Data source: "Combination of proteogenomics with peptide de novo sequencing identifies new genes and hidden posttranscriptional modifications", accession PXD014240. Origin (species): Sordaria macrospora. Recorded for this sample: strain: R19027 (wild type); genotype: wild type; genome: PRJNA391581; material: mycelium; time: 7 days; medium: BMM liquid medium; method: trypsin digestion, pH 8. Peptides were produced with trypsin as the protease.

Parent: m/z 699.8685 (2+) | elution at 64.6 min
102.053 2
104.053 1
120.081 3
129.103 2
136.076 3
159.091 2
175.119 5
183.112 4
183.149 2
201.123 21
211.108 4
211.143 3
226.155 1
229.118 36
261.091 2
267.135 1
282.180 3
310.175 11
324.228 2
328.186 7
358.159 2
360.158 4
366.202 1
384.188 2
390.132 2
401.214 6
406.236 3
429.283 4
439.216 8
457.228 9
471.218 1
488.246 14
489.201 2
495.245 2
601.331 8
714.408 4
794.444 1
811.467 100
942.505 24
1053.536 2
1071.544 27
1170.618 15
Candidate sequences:
1. EVVEMPLLSPER: 99%
Formula: C61H103N15O20S; Matched intensity: 91%; From protein: 26S proteasome regulatory subunit 7 homolog (SMACR_00604, A0A8S8ZNW1); Species: Sordaria macrospora; Precursor neutral mass: 1397.722 Da; Residues whose order the peaks leave open: E1-V2, P10-E11
Peak assignments: 104.053 = Imm-M, 175.119 = y1, 183.149 = int PL-28, 201.123 = a2, 211.108 = b2-18, 211.143 = int PL, 229.118 = b2, 261.091 = int EM, 310.175 = b3-18, 324.228 = int PLL, 328.186 = b3, 360.158 = int VEM, 384.188 = y3-17, 401.214 = y3, 406.236 = y7(2+), 439.216 = b4-18, 457.228 = b4, 471.218 = y4-17, 488.246 = y4, 601.331 = y5, 714.408 = y6, 794.444 = y7-17, 811.467 = y7, 942.505 = y8, 1053.536 = y9-18, 1071.544 = y9, 1170.618 = y10